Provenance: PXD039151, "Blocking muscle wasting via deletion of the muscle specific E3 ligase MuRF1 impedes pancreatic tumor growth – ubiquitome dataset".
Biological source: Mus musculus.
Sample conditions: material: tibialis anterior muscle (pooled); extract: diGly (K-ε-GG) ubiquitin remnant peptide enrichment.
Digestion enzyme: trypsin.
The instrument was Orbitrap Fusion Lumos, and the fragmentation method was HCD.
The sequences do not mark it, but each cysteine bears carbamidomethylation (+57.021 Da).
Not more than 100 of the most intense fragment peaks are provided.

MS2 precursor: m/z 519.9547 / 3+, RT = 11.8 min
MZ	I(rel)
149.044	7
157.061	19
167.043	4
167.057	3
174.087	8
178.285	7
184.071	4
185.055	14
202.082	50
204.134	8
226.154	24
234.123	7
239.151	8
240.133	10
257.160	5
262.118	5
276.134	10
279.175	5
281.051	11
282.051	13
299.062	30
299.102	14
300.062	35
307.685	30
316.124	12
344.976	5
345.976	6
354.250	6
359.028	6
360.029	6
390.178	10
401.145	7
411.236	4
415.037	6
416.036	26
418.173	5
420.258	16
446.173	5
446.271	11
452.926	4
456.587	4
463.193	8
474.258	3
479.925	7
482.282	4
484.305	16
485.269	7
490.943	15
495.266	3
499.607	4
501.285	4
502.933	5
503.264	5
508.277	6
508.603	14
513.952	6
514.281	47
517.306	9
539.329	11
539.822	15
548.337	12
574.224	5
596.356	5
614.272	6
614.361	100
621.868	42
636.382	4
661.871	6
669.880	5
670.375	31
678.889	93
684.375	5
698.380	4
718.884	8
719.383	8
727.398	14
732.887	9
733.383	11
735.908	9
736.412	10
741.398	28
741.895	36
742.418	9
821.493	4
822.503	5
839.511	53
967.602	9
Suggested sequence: SNNFQKPKPAK[+114.0429]GK [95%]
Chemical formula: C68H112N22O20 | Theoretical neutral mass: 1556.8423 Da | Error: -0.0 ppm | Backbone bonds with an ion: 10 of 12 | Stretches of unproven order: P7-K8, G12-K13
Fragment annotation:
y(2)	204.134
y(3)	446.271
y(4)	517.306
y(5)	614.361
y(5)^2	307.685
y(7)	839.511
y(7)^2	420.258
y(8)	967.602
y(8)^2	484.305
y(9)^2	548.337
y(10)^2	621.868
y(11)^2	678.889
y(11)^3	452.926
y(12)^2	735.908
y(12)^3	490.943
b(2)	202.082
b(3)	316.124
b(4)	463.193
y(9)-17^2	539.822
y(11)-17^2	670.375
y(12)-17^2	727.398
b(2)-18	184.071
b(2)-17	185.055
b(3)-17	299.102
b(5)-17	574.224
a(2)	174.087
precursor-18^3	513.952
precursor-17^3	514.281
int KP	226.154
int NF-28	234.123
int QK	257.160
int NF	262.118
int FQ	276.134
int KPK	354.250
int NFQ	390.178
int PAK[+114.0429]	411.236
int FQKP	501.285
int KPAK[+114.0429]	539.329
int PKPAK[+114.0429]	636.382
y(12)^2+i	736.412